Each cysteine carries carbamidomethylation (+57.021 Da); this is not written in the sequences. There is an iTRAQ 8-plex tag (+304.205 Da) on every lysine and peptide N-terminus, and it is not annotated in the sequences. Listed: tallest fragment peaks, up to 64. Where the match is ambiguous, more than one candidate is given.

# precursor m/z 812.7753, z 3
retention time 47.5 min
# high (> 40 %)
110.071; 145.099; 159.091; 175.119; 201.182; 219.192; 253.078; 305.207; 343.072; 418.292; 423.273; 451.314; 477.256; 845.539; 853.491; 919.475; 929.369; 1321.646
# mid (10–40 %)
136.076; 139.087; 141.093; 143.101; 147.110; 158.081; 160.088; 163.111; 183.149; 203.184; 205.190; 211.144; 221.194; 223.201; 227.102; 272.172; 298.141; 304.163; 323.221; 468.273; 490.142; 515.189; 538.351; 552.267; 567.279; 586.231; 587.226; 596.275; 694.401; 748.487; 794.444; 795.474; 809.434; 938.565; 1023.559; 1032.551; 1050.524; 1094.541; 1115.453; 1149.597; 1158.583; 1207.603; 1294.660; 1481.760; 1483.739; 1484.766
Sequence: IAGEDEIFDPEAPPISK, probability 0.99
Calculated mass: 2435.3045 Da
Backbone bonds with an ion: 8 of 16
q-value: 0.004
Taxon: Penaeus vannamei
Precursor neutral mass: 2435.304 Da
Cleavage: one end was not made by the enzyme
Residues whose order the peaks leave open: A2-E6, F8-D9, P10-A12, P14-I15
Peak assignments:
b1 418.292
y5++ 423.273
y1 451.314
y2 538.351
y4 748.487
y5 845.539
b6 919.475
b7 1032.551
b9 1294.660

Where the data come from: The sample derives from Penaeus vannamei. Sample conditions: material: hepatopancreas; treatment: white spot syndrome virus infection; time: 12 h post infection. The enzyme used for digestion was trypsin. The instrument in this experiment was Q Exactive HF.